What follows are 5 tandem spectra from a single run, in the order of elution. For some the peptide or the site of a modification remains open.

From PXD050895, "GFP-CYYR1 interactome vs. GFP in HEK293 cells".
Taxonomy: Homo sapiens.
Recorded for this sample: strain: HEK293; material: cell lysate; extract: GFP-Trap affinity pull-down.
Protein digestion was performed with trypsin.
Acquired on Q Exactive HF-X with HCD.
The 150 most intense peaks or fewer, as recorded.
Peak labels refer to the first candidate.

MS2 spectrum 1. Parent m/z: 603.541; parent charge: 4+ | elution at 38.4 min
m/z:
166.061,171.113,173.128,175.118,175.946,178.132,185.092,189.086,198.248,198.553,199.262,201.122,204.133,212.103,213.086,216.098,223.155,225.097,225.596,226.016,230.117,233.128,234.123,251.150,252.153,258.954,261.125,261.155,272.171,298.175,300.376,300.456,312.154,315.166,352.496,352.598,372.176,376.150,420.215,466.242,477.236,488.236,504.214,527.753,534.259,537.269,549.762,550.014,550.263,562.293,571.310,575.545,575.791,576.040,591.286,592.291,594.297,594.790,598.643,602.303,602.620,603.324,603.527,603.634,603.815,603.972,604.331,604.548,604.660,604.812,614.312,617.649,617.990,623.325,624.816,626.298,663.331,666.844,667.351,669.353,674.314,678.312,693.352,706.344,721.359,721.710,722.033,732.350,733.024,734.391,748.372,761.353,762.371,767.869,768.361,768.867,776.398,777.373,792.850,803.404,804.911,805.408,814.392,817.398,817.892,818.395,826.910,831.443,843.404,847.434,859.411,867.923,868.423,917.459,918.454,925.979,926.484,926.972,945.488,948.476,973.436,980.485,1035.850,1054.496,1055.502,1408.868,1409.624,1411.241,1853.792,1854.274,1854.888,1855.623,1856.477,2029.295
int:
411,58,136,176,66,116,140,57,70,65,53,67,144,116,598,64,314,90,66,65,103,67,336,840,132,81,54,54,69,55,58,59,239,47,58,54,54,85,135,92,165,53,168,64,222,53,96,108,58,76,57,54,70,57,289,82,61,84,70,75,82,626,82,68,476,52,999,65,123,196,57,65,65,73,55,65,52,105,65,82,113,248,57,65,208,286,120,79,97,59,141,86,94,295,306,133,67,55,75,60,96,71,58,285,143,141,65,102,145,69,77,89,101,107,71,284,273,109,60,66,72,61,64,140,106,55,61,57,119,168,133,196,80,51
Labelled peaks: -
Possible peptides: no reliable match

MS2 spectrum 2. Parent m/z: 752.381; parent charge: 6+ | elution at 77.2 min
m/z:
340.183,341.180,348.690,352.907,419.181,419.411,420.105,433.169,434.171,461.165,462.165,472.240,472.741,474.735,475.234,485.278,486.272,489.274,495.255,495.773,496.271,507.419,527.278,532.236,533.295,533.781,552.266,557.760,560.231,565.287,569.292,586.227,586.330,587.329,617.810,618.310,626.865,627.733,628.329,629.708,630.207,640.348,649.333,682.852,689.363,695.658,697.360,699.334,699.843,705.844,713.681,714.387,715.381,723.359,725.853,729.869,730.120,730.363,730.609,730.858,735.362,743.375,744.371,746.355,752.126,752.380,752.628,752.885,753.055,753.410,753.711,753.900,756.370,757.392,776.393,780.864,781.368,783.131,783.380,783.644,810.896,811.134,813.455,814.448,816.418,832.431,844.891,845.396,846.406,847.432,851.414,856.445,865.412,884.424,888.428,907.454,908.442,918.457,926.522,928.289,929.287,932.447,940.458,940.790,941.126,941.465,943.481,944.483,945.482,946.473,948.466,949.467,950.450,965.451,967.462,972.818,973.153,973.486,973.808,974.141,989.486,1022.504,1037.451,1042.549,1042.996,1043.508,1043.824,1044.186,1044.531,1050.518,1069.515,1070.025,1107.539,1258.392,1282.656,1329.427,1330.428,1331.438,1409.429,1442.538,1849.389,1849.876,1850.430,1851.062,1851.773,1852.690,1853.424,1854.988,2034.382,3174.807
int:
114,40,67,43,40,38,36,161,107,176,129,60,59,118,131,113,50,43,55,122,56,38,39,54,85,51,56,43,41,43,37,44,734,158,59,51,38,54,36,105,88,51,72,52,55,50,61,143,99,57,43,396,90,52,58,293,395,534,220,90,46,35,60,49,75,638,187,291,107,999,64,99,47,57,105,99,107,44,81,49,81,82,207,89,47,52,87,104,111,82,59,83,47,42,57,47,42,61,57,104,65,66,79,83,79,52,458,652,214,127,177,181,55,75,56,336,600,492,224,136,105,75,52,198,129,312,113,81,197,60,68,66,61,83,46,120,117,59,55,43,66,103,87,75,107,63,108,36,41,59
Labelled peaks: y9(2+) at 495.773, y11(2+) at 617.810, y12(2+) at 699.334, y13(2+) at 780.864, y14(2+) at 844.891, y18(2+) at 1042.996, y18(3+) at 695.658, y24(3+) at 940.458, y25(3+) at 972.818, y27(3+) at 1043.508, b10 at 1042.549, y6-NH3 at 689.363, b13-NH3(2+) at 682.852, y9(2+) 13C at 496.271, y11(2+) 13C at 618.310, y13(2+) 13C at 781.368, y14(2+) 13C at 845.396, y24(3+) 13C at 940.790, y24(3+) 13C2 at 941.126, y24(3+) 13C3 at 941.465, y25(3+) 13C at 973.153, y25(3+) 13C2 at 973.486
Possible peptides:
1. VSTDLLREGAPIEPDPPVSHWKPEAVQYYEDGARIEAAFR: 0.90
PTMs: none; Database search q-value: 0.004; Source protein: Serine/threonine-protein phosphatase PGAM5, mitochondrial (PGAM5, Q96HS1)

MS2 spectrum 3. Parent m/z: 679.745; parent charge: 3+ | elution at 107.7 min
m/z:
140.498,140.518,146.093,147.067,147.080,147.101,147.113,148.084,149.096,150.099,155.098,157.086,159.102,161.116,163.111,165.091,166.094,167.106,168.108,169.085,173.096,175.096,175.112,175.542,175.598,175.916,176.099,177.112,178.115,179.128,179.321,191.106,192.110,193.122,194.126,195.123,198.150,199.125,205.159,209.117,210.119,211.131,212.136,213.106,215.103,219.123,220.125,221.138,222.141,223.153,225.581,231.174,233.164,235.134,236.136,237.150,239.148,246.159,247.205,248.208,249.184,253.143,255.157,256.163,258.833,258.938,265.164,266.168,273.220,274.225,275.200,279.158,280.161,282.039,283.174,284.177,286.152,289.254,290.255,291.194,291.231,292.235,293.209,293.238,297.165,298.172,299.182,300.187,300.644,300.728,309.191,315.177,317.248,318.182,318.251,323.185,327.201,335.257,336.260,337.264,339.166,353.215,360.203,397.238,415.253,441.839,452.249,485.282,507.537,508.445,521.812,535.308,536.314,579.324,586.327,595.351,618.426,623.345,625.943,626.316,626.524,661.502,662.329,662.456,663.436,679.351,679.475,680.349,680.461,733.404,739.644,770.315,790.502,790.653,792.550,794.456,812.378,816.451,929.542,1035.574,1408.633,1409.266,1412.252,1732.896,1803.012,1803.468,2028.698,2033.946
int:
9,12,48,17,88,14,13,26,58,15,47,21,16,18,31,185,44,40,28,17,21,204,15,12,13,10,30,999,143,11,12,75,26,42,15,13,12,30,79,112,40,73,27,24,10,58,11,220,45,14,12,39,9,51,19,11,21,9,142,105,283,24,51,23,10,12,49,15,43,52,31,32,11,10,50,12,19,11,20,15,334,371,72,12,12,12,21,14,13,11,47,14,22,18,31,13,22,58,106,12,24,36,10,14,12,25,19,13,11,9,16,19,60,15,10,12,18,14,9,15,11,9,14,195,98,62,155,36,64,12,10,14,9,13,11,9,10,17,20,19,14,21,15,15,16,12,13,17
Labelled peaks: -
Possible peptides: unassigned

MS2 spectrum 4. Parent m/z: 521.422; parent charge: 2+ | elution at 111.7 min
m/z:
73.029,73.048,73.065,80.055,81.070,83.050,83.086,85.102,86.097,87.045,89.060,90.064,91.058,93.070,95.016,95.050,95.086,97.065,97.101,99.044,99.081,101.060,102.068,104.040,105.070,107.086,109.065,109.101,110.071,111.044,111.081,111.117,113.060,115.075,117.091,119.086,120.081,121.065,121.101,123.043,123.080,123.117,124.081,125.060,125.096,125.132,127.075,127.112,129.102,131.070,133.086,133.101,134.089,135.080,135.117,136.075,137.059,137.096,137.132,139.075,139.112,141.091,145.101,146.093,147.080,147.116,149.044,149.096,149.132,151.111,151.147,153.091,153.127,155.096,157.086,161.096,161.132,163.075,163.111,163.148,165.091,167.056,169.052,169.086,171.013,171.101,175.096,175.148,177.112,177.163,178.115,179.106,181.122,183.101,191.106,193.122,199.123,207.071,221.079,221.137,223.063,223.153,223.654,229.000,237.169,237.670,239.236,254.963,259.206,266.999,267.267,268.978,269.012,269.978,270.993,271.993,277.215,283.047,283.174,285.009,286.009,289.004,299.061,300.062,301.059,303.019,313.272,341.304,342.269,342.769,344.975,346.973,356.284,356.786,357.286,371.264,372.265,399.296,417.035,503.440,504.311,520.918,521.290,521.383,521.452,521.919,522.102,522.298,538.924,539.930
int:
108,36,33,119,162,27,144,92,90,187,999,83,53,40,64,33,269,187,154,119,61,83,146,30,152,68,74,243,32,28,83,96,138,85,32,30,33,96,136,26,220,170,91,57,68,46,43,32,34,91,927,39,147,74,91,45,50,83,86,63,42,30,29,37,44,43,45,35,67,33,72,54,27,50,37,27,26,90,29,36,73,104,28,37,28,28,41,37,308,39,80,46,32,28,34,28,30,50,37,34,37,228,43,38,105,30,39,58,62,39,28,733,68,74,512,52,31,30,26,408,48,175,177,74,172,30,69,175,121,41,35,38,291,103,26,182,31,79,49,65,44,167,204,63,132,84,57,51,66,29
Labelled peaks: -
Possible peptides: unassigned

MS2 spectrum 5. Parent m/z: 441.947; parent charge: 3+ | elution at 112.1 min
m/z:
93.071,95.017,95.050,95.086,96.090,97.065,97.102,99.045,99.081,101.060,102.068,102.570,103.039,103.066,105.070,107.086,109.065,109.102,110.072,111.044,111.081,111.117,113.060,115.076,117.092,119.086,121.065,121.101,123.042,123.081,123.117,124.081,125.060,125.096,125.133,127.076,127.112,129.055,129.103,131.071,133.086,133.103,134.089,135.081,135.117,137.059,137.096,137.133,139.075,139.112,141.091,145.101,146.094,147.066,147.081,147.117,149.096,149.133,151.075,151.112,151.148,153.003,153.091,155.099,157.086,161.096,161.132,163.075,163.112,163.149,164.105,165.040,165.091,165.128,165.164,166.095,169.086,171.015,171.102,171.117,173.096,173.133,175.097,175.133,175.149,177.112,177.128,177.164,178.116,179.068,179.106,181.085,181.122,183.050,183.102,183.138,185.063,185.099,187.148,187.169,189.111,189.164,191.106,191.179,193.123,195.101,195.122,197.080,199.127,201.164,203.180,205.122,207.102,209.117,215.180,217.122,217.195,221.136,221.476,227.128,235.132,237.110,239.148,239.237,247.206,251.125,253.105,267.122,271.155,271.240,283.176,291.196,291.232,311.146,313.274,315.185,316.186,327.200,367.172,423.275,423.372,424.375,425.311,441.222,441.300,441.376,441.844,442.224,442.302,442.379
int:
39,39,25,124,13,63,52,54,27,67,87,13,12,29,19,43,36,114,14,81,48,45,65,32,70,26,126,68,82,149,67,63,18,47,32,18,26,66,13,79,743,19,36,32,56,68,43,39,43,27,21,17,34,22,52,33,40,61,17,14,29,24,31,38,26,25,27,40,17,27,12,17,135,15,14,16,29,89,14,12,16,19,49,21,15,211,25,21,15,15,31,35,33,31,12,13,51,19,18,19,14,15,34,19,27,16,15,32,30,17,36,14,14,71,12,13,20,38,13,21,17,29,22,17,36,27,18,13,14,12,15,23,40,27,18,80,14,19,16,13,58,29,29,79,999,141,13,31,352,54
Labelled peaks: -
Possible peptides: unassigned